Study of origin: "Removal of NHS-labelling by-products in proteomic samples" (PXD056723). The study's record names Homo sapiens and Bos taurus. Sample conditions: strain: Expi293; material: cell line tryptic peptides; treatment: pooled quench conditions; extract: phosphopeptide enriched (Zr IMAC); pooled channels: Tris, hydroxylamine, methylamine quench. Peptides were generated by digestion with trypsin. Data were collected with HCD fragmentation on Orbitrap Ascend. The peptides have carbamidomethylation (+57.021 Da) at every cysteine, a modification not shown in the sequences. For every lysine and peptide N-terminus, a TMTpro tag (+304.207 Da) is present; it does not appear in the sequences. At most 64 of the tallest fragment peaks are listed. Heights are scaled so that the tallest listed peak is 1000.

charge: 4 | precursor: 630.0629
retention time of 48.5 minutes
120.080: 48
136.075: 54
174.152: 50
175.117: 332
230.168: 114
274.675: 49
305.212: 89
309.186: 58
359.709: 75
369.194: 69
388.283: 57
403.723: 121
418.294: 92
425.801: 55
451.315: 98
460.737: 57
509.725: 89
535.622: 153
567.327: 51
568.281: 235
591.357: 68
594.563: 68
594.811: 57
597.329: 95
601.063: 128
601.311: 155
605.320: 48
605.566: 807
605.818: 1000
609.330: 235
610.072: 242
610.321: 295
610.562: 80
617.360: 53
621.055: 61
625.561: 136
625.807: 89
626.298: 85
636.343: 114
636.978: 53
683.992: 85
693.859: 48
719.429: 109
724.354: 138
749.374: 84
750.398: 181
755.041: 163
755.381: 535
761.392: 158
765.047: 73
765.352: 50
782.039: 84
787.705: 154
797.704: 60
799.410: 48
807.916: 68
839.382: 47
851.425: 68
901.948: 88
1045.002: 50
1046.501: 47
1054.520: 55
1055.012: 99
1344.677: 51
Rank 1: SRS[+79.9663]TSDLDKDDASYLR - 80%; else S[+79.9663]RSTSDLDKDDASYLR - 15%
Too few site-determining ions to place the modification firmly.
Source protein: Centrosomal protein of 192 kDa (CEP192, Q8TEP8); Residues: 563-578; Measured neutral mass: 2516.222 Da
Explained peaks (first sequence): 136.08: imm Y | 175.12: y1+ | 274.68: b2++ | 305.21: whole tag | 309.19: b3-H3PO4++ | 359.71: b4-H3PO4++ | 460.74: b6-H3PO4++ | 509.73: b6++ | 605.57: precursor-H3PO4++++ | 605.82: precursor-H3PO4++++ isotope | 609.33: y5+ | 617.36: b3-H3PO4+ | 625.56: precursor-H2O++++ | 625.81: precursor-NH3++++ | 636.34: y8++ | 636.98: b11+++ | 693.86: y9++ | 724.35: y6+ | 750.40: y10++ | 807.92: y11++ | 839.38: y7+ | 851.43: y12++ | 901.95: y13++